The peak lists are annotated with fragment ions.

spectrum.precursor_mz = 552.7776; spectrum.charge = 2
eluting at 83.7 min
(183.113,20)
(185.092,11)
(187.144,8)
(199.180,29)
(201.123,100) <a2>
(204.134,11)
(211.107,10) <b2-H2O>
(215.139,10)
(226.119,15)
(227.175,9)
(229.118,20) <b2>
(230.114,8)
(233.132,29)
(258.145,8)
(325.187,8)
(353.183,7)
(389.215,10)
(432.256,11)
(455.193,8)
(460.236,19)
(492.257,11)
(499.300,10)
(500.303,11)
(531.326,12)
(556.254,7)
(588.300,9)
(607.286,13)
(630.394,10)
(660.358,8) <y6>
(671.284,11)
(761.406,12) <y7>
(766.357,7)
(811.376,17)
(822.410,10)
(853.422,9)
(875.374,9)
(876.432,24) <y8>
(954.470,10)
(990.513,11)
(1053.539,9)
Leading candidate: DLDTDGVEIK (prob. 0.90)
Mods: none
Calculated monoisotopic mass: 1103.5346 Da
Precursor mass error: +5.4 ppm
Matched intensity: 30%
From protein: Isocitrate dehydrogenase [NADP] (icd, Q8KFH5)
Position in protein: 509-518
Taxon: Chlorobaculum tepidum
Neutral mass: 1103.541 Da

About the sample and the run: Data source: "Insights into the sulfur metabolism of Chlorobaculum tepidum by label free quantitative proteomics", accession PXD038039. Species sampled: Chlorobaculum tepidum TLS. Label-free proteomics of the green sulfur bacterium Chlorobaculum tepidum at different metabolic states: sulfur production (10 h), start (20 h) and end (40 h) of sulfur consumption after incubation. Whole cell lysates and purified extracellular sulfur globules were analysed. Sample conditions: material: whole cell lysate; time: 20 hours post incubation. The digest was prepared with trypsin. The data were collected using HCD fragmentation.